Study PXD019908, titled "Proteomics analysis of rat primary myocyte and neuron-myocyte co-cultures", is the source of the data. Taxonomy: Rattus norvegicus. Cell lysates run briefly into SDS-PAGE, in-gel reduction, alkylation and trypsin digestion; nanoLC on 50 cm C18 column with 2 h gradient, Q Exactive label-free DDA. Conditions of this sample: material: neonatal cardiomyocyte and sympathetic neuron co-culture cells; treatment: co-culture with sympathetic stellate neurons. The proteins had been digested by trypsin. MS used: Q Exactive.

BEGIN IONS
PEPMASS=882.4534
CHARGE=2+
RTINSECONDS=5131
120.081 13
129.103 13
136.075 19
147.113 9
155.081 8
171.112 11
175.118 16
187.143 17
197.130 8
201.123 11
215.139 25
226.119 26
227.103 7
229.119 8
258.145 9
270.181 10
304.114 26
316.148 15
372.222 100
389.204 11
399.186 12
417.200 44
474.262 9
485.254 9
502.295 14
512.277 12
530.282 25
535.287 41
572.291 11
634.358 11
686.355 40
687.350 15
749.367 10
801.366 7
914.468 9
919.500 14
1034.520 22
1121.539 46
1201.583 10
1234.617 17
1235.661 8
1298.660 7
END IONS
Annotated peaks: y1 (147.11), y3 (372.22), y4 (535.29), y5 (634.36), y8 (919.50), y9 (1034.52), y10 (1121.54), y11 (1234.62), b2 (215.14), b4 (417.20), b5 (530.28), y1-H2O (129.10), y2-NH3 (258.15), b2-H2O (197.13), b4-H2O (399.19), b5-H2O (512.28), a2 (187.14), a4 (389.20), int(GI) (171.11), int(LS) (201.12), int(PQ) (226.12), int(DL) (229.12), int(TSD) (304.11), int(SDL) (316.15), imm. Y (136.08)
Match: ITSDLLSN[+0.9840]GIDVYPQK, secure, 98%
Formula: C78H126N18O28 | Theoretical neutral mass: 1762.8989 Da | Error: -3.8 ppm | Matched intensity: 73% | Cleavages seen: 10 of 15 | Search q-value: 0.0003 | Measured neutral mass: 1762.892 Da | Order taken from the database: I1-T2, S3-D4, G9-D11, P14-Q15